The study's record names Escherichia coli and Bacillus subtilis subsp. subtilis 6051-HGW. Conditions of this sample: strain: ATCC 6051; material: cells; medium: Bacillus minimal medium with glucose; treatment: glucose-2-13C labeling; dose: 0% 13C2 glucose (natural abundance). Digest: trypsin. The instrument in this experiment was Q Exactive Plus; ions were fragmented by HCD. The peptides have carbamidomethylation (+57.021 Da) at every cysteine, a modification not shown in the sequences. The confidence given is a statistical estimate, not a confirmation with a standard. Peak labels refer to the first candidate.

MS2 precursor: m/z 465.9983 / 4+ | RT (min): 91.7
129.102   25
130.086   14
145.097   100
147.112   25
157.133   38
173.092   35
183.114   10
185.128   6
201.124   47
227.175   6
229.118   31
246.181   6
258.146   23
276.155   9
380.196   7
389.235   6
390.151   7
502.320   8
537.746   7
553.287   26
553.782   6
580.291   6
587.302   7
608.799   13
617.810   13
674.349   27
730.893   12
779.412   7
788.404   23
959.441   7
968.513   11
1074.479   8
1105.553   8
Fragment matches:
147.112	y1 +K
276.155	y2 +E
389.235	y3 +I
502.320	y4 +L
968.513	y8
1105.553	y9 +H
553.287	y9++
617.810	y10++ +E
674.349	y11++ +I
730.893	y12++ +I
788.404	y13++ +D
587.302	y15+++ +AL
173.092	b2 +TA
129.102	y1-H2O
130.086	y1-NH3
258.146	y2-H2O
608.799	y10-H2O++
779.412	y13-H2O++
145.097	a2
157.133	int(AL-CO)
185.128	int(AL)
201.124	int(LD-CO)
227.175	int(II)
229.118	int(LD)
380.196	int(IEH)
Potential peptides:
1) TALDIIEHAEEHLIEK: 99%
PTMs: none; Molecular formula: C82H133N21O28; Theoretical neutral mass: 1859.9629 Da; Error: +0.6 ppm; Intensity explained: 90%; Bond coverage: 12 of 15; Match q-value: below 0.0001; Organism: Bacillus subtilis; Residues whose order the peaks leave open: A9-H12